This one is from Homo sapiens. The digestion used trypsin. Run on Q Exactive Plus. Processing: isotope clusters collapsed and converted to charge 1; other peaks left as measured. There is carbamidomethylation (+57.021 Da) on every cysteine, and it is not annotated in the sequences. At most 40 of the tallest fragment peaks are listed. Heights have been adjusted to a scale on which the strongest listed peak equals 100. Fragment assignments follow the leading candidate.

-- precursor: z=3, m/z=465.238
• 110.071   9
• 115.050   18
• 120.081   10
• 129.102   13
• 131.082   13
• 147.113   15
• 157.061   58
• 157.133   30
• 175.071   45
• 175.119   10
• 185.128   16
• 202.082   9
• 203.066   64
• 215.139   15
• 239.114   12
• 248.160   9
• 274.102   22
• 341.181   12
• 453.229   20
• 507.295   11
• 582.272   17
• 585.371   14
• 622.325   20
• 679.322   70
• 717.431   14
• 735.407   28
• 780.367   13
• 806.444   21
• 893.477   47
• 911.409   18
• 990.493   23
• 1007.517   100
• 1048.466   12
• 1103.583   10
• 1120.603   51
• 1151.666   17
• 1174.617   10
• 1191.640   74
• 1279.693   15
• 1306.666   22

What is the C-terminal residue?
Lysine, symbol K.

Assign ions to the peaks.
147.113 y1 +K | 248.160 y2 +T | 507.295 y4 +KM | 622.325 y5 +D | 735.407 y6 +I | 806.444 y7 +A | 893.477 y8 +S | 1007.517 y9 +N | 1120.603 y10 +L | 1191.640 y11 +A | 1306.666 y12 +D | 203.066 b2 +SD | 274.102 b3 +A | 129.102 y1-H2O | 990.493 y9-NH3 | 1103.583 y10-NH3 | 1174.617 y11-NH3 | 175.071 a2 | 157.133 internal AL-CO | 185.128 internal AL | 202.082 internal NS

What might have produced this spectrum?
1. SDALNSAIDKMTK (prob. 99%)